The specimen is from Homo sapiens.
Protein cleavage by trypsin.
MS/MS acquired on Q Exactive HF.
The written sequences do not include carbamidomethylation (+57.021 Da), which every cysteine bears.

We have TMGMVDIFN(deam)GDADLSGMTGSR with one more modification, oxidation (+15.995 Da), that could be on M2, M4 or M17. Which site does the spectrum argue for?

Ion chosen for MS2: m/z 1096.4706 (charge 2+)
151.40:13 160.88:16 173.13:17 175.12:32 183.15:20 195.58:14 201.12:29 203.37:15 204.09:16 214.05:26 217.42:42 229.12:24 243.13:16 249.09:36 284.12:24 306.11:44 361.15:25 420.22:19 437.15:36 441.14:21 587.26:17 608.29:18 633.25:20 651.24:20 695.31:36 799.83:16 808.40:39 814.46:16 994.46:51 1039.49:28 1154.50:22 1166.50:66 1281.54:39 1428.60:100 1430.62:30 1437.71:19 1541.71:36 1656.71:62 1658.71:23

Supporting ion data: b2 at 249.09 and b3 at 306.11. Fit: M2, not M4. The assignment to M2 agrees with y12 at 1166.50, y14 at 1428.60 and y16 at 1656.71, while the assignment to M17 does not. The modification is assigned to M2: TM(ox)GMVDIFN(deam)GDADLSGMTGSR.

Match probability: 98%
Annotation: 1428.60: y14, 1166.50: y12, 1656.71: y16, 994.46: y10, 306.11: b3, 1281.54: y13, 808.40: y8, 249.09: b2, 695.31: y7, 1541.71: y15, 437.15: b4, 175.12: y1, 201.12: int(LS), 633.25: b6-H2O, 651.24: b6, 420.22: y4, 608.29: y6, 173.13: int(LS-CO)